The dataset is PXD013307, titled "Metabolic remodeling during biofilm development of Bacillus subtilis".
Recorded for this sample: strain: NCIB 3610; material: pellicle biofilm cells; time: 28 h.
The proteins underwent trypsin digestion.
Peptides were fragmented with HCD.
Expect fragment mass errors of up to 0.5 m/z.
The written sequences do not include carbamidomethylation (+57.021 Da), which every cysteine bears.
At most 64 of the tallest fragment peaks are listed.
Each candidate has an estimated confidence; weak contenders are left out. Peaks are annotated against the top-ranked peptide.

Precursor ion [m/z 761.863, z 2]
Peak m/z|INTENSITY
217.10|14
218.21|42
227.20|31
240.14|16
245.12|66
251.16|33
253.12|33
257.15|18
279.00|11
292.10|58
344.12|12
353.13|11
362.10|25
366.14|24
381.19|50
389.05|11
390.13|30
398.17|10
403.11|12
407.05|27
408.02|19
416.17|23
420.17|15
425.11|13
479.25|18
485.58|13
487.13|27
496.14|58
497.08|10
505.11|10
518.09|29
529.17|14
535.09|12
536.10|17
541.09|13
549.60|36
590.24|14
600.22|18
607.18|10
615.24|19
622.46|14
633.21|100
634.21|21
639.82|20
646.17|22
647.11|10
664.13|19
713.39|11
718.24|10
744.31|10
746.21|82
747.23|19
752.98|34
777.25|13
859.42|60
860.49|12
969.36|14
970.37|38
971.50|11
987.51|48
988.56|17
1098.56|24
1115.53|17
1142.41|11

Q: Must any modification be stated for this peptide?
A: The answer is no.

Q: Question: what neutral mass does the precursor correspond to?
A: 1521.711 Da, i.e. (m/z − 1.00728) × 2.

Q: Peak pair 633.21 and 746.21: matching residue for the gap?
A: They sit 113.00 apart, and that matches leucine or isoleucine (L/I) (residue mass 113.08).

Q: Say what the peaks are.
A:
- 217.10: a2
- 218.21: y2
- 245.12: b2
- 381.19: y3
- 390.13: b3-H2O
- 479.25: y4-NH3
- 496.14: y4
- 497.08: y4 13C
- 518.09: b4-H2O
- 536.10: b4
- 615.24: y5-H2O
- 633.21: y5
- 634.21: y5 13C
- 639.82: y10 2+
- 646.17: b5-H2O
- 664.13: b5
- 746.21: y6
- 747.23: y6 13C
- 752.98: parent-H2O 2+
- 777.25: b6
- 859.42: y7
- 860.49: y7 13C
- 987.51: y8
- 988.56: y8 13C
- 1098.56: y9-NH3
- 1115.53: y9
- 1142.41: b9

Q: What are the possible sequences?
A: {"EDYQQIIHDYAK": "99%"}

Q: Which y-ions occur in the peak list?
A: y2, y3, y4, y5, y6, y7, y8, y9 and y10.

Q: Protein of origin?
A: Uncharacterized protein YjzH (yjzH, C0H3Z2), residues 20 to 31.

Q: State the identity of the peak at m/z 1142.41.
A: The m/z 1142.41 peak is b9, meaning the first 9 residues (EDYQQIIHD), charge 1+.